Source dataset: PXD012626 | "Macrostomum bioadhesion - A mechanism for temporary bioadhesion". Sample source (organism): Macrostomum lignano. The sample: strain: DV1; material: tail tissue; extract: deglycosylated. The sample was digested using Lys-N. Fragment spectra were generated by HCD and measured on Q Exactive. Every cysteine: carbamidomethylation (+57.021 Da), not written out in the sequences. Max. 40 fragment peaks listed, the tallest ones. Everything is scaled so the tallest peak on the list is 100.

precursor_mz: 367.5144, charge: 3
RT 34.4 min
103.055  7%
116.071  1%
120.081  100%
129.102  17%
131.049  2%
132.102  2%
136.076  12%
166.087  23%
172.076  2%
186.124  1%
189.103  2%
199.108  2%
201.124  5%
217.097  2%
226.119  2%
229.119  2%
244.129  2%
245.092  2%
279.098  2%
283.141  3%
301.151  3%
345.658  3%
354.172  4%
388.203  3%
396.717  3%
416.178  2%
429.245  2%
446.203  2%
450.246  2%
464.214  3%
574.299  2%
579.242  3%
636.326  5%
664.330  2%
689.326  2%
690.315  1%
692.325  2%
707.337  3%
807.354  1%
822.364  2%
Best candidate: KDGKYDLDF
Assignment confidence: 0.99
Alternative assignments: none in contention
PTMs: none | Elemental formula: C50H73N11O17 | Mass error: +2.5 ppm | Bonds covered: 5 of 8 | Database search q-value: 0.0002 | Observed mass: 1099.521 Da | Residues whose order the peaks leave open: K1-D2, Y5-D6, L7-D8
Peak identities: [(120.081, "Imm-F"), (136.076, "Imm-Y"), (166.087, "y1"), (186.124, "GK internal"), (201.124, "DL-CO internal"), (226.119, "b2-H2O"), (229.119, "DL internal"), (244.129, "b2"), (279.098, "YD internal"), (283.141, "b3-H2O"), (301.151, "b3"), (345.658, "b6-NH3++"), (354.172, "b6++"), (429.245, "b4"), (464.214, "DGKY internal"), (574.299, "b5-H2O"), (689.326, "b6-H2O"), (690.315, "b6-NH3"), (707.337, "b6")]